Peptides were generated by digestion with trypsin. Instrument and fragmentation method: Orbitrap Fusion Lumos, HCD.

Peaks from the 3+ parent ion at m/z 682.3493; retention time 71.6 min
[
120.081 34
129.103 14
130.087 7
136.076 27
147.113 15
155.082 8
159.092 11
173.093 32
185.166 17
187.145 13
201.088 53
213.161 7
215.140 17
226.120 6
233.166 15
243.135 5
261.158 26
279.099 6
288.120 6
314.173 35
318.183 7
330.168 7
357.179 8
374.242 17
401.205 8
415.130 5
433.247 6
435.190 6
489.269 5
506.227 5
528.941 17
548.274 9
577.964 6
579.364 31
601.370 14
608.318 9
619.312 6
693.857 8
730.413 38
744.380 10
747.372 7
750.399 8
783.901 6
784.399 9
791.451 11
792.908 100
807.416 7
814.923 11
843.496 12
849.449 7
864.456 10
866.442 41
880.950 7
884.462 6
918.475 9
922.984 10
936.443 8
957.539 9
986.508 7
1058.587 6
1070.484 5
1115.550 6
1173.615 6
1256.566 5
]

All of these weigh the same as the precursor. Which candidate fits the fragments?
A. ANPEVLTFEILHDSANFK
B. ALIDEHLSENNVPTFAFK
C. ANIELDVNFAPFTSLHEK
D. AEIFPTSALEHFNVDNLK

D, sequence AEIFPTSALEHFNVDNLK. Ion types: b and y; matched: 2 for A, 1 for B, 1 for C and 13 for D.

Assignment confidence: high, 99%
What each peak is: {"Imm-F": 120.081, "y1-H2O+": 129.103, "y1-NH3+": 130.087, "y1+": 147.113, "a2+": 173.093, "b2+": 201.088, "internal-EI-CO": 215.140, "internal-EI": 243.135, "b3+": 314.173, "internal-PTSA": 357.179, "y3+": 374.242, "internal-SALE": 401.205, "y4+": 489.269, "y15+++": 577.964, "y12++": 693.857, "y13++": 744.380, "y14-H2O++": 783.901, "y14-NH3++": 784.399, "y14++": 792.908, "y7+": 849.449, "y15++": 866.442, "y16++": 922.984, "y8+": 986.508, "y9+": 1115.550}